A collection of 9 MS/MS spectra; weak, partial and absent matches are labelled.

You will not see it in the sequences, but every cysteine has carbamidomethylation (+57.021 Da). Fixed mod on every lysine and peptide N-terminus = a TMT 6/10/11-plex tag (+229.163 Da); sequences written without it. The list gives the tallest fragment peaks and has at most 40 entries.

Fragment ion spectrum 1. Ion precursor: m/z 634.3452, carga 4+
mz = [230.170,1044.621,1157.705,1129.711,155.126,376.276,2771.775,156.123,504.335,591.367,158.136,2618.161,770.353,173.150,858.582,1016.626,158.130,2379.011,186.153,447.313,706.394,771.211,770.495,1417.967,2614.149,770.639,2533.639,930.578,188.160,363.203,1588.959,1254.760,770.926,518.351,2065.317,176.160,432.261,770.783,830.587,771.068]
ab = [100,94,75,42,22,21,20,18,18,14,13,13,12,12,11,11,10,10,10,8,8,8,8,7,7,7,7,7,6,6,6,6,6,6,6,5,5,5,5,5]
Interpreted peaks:
y1+ +K: 376.276
y2+ +A: 447.313
y3+ +G: 504.335
y4+ +S: 591.367
y5+ +D: 706.394
b6+: 930.578
b7+ +N: 1044.621
b8+ +L: 1157.705
b9+ +P: 1254.760
a7+: 1016.626
a8+: 1129.711
tag ion: 230.170
Match: ASAKGGNLPPVS[+79.9663]PNDSGAK
Conf.: near certain, 99%
Molecular formula: C98[13C]12H184N26[15N]3O36P; Calculated mass: 2533.3510 Da; Organism: Homo sapiens

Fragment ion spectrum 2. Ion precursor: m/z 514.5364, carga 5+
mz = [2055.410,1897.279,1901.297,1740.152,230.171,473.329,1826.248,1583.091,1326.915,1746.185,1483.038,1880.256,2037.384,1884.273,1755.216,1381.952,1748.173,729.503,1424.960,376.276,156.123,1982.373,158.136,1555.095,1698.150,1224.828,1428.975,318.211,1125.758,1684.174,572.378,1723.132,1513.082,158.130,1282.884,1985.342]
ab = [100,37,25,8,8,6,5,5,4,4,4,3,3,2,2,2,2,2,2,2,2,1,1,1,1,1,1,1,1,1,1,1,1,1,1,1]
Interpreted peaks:
y1+ +K: 376.276
y2+ +P: 473.329
tag ion: 230.171
Match: LVTVRGIVTRVSEVKPK
Conf.: toss-up, 60%

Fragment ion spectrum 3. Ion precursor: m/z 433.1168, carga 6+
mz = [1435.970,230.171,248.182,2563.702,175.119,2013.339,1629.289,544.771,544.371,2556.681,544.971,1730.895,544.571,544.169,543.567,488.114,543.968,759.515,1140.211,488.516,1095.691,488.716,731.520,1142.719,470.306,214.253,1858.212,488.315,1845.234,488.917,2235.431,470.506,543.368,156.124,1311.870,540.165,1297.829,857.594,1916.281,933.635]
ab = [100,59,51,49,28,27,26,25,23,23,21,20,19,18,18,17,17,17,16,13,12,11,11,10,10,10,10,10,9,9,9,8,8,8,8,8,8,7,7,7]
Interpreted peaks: nothing assigned
Match: no peptide assigned

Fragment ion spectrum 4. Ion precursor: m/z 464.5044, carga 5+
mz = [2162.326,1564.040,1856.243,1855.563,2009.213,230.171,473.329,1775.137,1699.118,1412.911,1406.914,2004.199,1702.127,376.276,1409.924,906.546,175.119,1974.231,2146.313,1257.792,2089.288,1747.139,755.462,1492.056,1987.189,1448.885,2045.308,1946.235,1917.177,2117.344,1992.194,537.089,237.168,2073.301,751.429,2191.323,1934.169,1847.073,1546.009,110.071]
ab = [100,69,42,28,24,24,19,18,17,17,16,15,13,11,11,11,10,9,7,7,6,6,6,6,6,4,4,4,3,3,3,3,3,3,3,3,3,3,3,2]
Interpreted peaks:
y1+ +K: 376.276
y2+ +P: 473.329
y2++: 237.168
b9+: 1775.137
a9+: 1747.139
tag ion: 230.171
Match: KFEKNLTLLAPK
Conf.: long shot, 30%

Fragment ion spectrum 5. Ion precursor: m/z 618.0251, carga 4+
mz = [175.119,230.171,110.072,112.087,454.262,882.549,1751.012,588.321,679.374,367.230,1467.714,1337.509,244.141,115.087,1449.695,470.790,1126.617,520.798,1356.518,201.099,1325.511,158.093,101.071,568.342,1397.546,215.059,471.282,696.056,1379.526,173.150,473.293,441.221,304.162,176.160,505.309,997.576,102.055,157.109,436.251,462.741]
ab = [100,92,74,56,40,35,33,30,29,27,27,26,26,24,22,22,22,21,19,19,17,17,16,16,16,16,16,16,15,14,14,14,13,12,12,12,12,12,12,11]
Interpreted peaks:
y1+ +R: 175.119
y2+ +E: 304.162
b1+ +H: 367.230
b2+ +S: 454.262
b4+ +PQ: 679.374
y1-H2O+: 157.109
y1-NH3+: 158.093
b2-H2O+: 436.251
immonium Q: 101.071
immonium E: 102.055
immonium H: 110.072
immonium R-NH3: 112.087
tag ion: 230.171
Match: HSPQQPS[+79.9663]NGSLRS[+79.9663]RDEER
Conf.: long shot, 30%
Runners-up: HSPQQPS[+79.9663]NGS[+79.9663]LRSRDEER [long shot, 25%]; HSPQQPSNGS[+79.9663]LRS[+79.9663]RDEER [long shot, 25%]
Same sequence; the site is what is uncertain.

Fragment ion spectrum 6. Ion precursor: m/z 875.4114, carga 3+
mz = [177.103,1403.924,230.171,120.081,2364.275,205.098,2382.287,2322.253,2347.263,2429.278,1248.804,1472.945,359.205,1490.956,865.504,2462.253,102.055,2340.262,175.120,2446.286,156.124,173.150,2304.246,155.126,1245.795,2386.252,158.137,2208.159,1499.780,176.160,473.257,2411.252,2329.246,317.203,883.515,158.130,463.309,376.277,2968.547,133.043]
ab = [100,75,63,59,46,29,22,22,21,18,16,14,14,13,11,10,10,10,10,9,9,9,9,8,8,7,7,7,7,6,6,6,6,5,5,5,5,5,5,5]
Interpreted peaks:
y1+ +R: 175.120
y3+ +PS: 359.205
y8+: 883.515
b1+ +S: 317.203
y8-H2O+: 865.504
b3-H3PO4+: 473.257
immonium E: 102.055
tag ion: 230.171
Match: SS[+79.9663]SASS[+79.9663]PEM[+15.9949]KDGLPRTPSR
Conf.: long shot, 15%
Runners-up: SS[+79.9663]SASSPEM[+15.9949]KDGLPRT[+79.9663]PSR [long shot, 15%]; SSS[+79.9663]ASS[+79.9663]PEM[+15.9949]KDGLPRTPSR [long shot, 15%]; SSS[+79.9663]ASSPEM[+15.9949]KDGLPRT[+79.9663]PSR [long shot, 10%]
Same sequence; the site is what is uncertain.

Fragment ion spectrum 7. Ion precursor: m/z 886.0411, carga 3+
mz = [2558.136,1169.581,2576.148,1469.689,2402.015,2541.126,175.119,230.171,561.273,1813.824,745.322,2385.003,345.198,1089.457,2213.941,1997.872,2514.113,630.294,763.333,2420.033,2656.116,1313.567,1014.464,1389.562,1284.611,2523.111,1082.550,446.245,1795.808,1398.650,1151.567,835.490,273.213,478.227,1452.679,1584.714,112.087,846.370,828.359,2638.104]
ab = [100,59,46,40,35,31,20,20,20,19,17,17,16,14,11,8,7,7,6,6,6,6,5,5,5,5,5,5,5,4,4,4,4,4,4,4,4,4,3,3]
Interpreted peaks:
y1+ +R: 175.119
y4+ +SSE: 478.227
y5+ +K: 835.490
y7+ +SC: 1082.550
y8+ +S: 1169.581
y9+ +D: 1284.611
y10+ +N: 1398.650
y11+ +A: 1469.689
y12+ +D: 1584.714
b1+ +D: 345.198
b2+ +T: 446.245
b3+ +D: 561.273
b5+ +SD: 763.333
y8-H2O+: 1151.567
y14-H3PO4+: 1795.808
y16-H3PO4+: 1997.872
y18-H3PO4+: 2213.941
b4-H2O+: 630.294
b5-H2O+: 745.322
b6-H3PO4+: 846.370
b8-H3PO4+: 1089.457
b11-H3PO4+: 1389.562
p+: 2656.116
immonium R-NH3: 112.087
tag ion: 230.171
Match: DTDSDT[+79.9663]QDANDSSCKSSER
Conf.: very likely, 85%
Runners-up: DTDS[+79.9663]DTQDANDSSCKSSER [long shot, 10%]
Same sequence; the site is what is uncertain.
Molecular formula: C93[13C]8H165N28[15N]2O49PS; Calculated mass: 2655.1009 Da; Organism: Homo sapiens

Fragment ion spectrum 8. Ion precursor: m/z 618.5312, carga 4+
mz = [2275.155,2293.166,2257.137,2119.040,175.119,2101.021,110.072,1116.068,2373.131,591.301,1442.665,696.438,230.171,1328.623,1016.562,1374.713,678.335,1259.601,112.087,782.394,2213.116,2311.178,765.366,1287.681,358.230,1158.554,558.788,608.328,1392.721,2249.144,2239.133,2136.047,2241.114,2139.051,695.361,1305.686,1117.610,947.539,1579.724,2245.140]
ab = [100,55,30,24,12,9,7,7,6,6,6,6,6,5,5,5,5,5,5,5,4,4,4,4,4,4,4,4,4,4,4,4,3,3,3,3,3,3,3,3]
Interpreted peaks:
y1+ +R: 175.119
y5+: 608.328
y6+ +S: 695.361
y7+ +S: 782.394
y11+: 1158.554
y12+ +T: 1259.601
b1+ +Q: 358.230
y5-NH3+: 591.301
y6-NH3+: 678.335
y7-NH3+: 765.366
y13-H3PO4+: 1328.623
y14-H3PO4+: 1442.665
y15-H3PO4+: 1579.724
b4-H3PO4+: 696.438
b6-H3PO4+: 947.539
immonium H: 110.072
immonium R-NH3: 112.087
tag ion: 230.171
Match: QIS[+79.9663]RHNS[+79.9663]TTSSTSSGGYRR
Conf.: very likely, 90%
Runners-up: QIS[+79.9663]RHNST[+79.9663]TSSTSSGGYRR [long shot, 5%]
Same sequence; the site is what is uncertain.
Molecular formula: C90[13C]4H158N33[15N]O40P2; Calculated mass: 2470.0954 Da; Organism: Homo sapiens

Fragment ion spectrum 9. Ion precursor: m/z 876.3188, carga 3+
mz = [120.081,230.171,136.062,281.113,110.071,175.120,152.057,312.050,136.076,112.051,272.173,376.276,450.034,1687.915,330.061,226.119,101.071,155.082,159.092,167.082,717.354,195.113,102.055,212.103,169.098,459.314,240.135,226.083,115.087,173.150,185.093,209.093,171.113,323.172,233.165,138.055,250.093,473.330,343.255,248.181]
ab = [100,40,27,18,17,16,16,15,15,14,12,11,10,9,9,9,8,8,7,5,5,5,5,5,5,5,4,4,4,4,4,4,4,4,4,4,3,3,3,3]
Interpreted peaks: nothing assigned
Match: no reliable match

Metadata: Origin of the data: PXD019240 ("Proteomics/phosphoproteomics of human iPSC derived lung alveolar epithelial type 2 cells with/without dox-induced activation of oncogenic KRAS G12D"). Species of origin: Homo sapiens. Proteins were cut into peptides with trypsin. The mass spectrometer used for acquisition was Q Exactive HF-X. Multiply charged fragments may be listed at their singly charged m/z, since the data were charge-deconvoluted.